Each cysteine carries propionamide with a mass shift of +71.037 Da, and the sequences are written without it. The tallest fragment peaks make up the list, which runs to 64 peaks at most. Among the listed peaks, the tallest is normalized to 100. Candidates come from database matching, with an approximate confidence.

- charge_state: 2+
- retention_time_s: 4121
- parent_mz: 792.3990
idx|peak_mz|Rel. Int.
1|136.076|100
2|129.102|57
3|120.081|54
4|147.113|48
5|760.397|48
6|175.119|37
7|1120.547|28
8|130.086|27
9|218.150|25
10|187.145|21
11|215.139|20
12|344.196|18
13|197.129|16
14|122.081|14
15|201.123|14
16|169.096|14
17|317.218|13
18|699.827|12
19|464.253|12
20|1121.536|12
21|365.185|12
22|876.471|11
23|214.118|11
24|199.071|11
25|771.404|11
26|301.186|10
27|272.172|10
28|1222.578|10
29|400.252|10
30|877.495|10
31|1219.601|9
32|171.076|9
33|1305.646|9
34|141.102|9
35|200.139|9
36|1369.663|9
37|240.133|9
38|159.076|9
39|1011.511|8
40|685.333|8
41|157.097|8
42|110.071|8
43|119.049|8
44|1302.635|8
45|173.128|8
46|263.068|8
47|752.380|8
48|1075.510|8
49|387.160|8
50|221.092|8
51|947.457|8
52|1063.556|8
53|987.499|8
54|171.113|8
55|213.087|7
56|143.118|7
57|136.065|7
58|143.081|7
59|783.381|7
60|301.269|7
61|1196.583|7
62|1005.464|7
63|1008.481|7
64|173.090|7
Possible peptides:
1. ITFFQDRPDVM[+15.9949]AK (confident, 99%)
Elemental formula: C71H110N18O21S; Error: +1.3 ppm; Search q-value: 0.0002; Source protein: Aminopeptidase N-like N-terminal domain-containing protein (PANT1444_LOCUS581, A0A7S0DWZ7); Position in protein: 69-81; Residues whose order the peaks leave open: I1-T2, D6-D9
Peak identities:
ion	m/z
y1-18	129.10
imm F	120.08
y1	147.11
prec-64^2	760.40
b9	1120.55
y1-17	130.09
y2	218.15
a2	187.15
b2	215.14
b3-18	344.20
b2-18	197.13
y2-17	201.12
y4	464.25
y3	365.19
y3-64	301.19
y10	1222.58
y4-64	400.25
b10	1219.60
y2-18	200.14
y11	1369.66
y11^2	685.33
y9	1075.51
y8	947.46
b8-18	987.50
prec-18^2	783.38

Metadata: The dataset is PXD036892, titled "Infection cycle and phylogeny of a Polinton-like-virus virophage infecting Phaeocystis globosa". The study isolates and characterises a virophage (PgVV-14T) that co-infects the alga Phaeocystis globosa together with the giant virus PgV-14T. Proteomics was done on purified viral particles, a virophage-only lysate, and infected versus control cells at early, middle and late infection (4, 6 and 8 h). Recorded for this sample: method: Q Exactive HF. Digestion protease: trypsin. Fragmentation type: HCD.